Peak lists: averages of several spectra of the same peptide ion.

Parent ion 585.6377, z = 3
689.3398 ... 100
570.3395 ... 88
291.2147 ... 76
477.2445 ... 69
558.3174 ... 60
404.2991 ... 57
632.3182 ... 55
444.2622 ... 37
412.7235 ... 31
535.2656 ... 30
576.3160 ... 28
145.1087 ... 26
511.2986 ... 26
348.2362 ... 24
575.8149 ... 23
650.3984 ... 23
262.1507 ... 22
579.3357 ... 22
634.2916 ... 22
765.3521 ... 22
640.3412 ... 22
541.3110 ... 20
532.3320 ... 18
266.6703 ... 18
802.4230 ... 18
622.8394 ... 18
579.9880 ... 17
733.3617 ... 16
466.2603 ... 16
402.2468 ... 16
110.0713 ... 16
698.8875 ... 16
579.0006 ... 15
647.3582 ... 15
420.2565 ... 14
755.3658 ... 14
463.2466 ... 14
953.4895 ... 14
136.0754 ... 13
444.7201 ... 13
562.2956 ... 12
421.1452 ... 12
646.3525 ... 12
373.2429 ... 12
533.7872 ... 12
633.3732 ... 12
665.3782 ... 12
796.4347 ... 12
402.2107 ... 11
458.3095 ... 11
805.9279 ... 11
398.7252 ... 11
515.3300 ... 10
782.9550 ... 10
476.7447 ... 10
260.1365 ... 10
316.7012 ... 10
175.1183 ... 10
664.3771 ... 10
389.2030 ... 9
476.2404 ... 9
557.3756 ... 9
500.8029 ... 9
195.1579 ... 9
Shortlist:
1. [+144.1021]-K[+144.1021]DYEEIGPSIC[+57.0215]R | 0.99
Modified residues: an iTRAQ 4-plex tag on the N-terminus, an iTRAQ 4-plex tag on K1 and carbamidomethylation on C11; Monoisotopic mass: 1753.8913 Da; Matched intensity: 30%
Marked peaks: immonium Y 136.0754, intact tag 145.1087, y(1) 175.1183, b(2)²⁺ 266.6703, b(4)²⁺ 412.7235, b(5)²⁺ 477.2445, b(2) 532.3320, b(6)²⁺ 533.7872, y(4) 535.2656, b(7)²⁺ 562.2956, y(5) 632.3182, y(6) 689.3398, y(7) 802.4230, b(5) 953.4895

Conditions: The sample originates from Plasmodium falciparum. Fragmentation was done with HCD.